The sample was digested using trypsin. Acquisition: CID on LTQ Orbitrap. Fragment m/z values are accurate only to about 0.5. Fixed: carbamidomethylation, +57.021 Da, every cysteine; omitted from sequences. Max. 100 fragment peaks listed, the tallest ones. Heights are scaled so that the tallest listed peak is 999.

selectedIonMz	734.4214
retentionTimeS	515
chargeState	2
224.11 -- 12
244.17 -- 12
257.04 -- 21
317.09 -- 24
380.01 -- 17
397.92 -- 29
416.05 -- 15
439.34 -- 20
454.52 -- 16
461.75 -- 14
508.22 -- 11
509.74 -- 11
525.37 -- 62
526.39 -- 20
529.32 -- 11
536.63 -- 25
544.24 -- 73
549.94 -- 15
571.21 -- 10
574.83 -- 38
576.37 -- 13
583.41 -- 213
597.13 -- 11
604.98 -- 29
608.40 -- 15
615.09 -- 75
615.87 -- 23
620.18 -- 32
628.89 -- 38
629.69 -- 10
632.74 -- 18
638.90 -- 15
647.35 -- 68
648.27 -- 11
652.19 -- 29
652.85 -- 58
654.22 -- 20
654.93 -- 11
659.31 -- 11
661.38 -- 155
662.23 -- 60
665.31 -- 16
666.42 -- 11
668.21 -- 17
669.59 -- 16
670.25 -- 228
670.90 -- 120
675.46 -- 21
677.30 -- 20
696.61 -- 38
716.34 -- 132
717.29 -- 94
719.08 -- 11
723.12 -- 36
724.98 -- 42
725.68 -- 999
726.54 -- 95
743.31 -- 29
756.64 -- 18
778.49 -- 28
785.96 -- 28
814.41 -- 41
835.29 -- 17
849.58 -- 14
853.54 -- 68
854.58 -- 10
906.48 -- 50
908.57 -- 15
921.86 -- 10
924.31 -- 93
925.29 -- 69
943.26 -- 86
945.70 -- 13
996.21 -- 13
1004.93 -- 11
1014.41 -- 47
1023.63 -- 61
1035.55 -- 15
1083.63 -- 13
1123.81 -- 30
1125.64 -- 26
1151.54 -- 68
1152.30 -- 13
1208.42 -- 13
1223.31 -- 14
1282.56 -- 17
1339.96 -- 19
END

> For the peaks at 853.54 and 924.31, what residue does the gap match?
The spacing comes out at 70.77. That corresponds to alanine (A), residue mass 71.04.

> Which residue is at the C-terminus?
K, lysine.

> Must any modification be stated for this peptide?
No reportable modification.

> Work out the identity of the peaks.
725.68 p-H2O++
670.25 y14++
661.38 b14++ or y14-H2O++
924.31 y9
943.26 b10
615.09 b7
544.24 b6
925.29 y9 iso1
853.54 y8
1151.54 b12
525.37 y5
1023.63 y10
906.48 y9-H2O
1014.41 b11
814.41 b9
743.31 b8
317.09 y3
654.22 y6
854.58 y8 iso1

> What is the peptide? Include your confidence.
KGSATVAKAEAHGLK [secure, 99%]

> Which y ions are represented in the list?
y3, y5, y6, y8, y9, y10 and y14.

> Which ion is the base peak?
At m/z 725.68: p-H2O++, corresponding to the whole peptide after loss of water.